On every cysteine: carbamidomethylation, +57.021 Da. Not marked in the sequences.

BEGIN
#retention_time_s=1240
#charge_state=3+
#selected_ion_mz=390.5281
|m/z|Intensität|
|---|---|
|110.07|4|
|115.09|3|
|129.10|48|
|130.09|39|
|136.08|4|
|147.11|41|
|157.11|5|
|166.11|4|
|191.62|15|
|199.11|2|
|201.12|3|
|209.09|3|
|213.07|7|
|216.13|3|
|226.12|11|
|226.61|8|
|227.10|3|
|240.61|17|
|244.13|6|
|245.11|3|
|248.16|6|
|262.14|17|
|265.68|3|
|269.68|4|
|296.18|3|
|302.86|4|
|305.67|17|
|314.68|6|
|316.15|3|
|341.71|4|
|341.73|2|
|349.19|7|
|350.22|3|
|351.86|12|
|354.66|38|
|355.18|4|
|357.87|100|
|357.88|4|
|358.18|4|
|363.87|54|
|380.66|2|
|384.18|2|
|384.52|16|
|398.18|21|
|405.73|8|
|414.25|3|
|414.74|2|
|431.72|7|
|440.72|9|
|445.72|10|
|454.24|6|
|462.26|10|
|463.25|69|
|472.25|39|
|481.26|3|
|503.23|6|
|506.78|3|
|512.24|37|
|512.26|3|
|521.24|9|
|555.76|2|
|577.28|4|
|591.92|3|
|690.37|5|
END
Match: RRS[+79.9663]LDSLDK - probable; or RRS[+79.9663]LDSIDK - outside chance
Modifications: phosphorylation on S3
Formula: C44H81N16O19P
Error: +2.0 ppm
Bonds covered: 7 of 8
Ions assigned, assuming the first: 357.87 [precursor-H3PO4^3] | 463.25 [b(8)-H3PO4^2] | 129.10 [y(1)-H2O] | 147.11 [y(1)] | 130.09 [y(1)-NH3] | 354.66 [b(5)^2] | 512.24 [b(8)^2] | 398.18 [b(6)^2] | 240.61 [b(3)^2] | 305.67 [b(5)-H3PO4^2] | 262.14 [y(2)] | 384.52 [precursor-H2O^3] | 191.62 [b(3)-H3PO4^2] | 445.72 [b(7)-H2O^2] | 462.26 [y(4)] | 405.73 [b(7)-H3PO4^2] | 349.19 [b(6)-H3PO4^2] | 503.23 [b(8)-H2O^2] | 244.13 [y(2)-H2O] | 248.16 [b(4)-H3PO4^2] | 157.11 [b(2)^2] | 690.37 [y(6)] | 577.28 [y(5)] | 296.18 [b(2)-NH3] | 316.15 [int(LDS)] | 201.12 [int(SL)] | 245.11 [y(2)-NH3]

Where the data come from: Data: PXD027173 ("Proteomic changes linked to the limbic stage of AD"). The biological material was derived from Homo sapiens. Conditions of this sample: material: brain tissue, entorhinal cortex; clinical group: Alzheimer's disease (Braak stage III-IV); extract: Fe(III)-IMAC phosphopeptide enrichment. The digesting enzyme was trypsin. The peptide ions were fragmented by HCD; the mass spectrometer was Q Exactive HF.